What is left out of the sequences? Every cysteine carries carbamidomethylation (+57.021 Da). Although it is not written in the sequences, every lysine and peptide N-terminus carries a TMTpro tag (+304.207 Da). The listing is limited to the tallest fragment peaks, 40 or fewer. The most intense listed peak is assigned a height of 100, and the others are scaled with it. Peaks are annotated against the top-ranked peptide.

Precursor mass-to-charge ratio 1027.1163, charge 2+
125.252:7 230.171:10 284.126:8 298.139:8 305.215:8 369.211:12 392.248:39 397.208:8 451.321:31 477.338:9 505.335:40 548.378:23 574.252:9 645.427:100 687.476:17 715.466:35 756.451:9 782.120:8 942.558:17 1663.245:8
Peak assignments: y1+ (451.321), y2+ (548.378), y3+ (645.427), y6+ (942.558), b1+ (392.248), b2+ (505.335), b4+ (715.466), y4-H2O+ (756.451), a2+ (477.338), a4+ (687.476), internal PEG (284.126), internal PAE (298.139), internal LPEG (397.208), whole tag (305.215)
Peptide call: SLPLPEGLPAEPPK [99%]
Modifications: only the fixed ones
Formula: C83[13C]14H159N17[15N]4O26
Mass error: +3.1 ppm
Share of listed intensity explained: 87%
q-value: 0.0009
Source protein: Proline-rich transmembrane protein 3 (Prrt3, Q6PE13)
Organism: Mus musculus
Precursor neutral mass: 2052.218 Da
Order not fixed by the main ion series: P3-L4, P5-L8, P9-E11

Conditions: The sample was obtained from Mus musculus. Conditions of this sample: material: medial prefrontal cortex. The digesting enzyme was trypsin. Measurements were performed with Orbitrap Fusion Lumos as the instrument.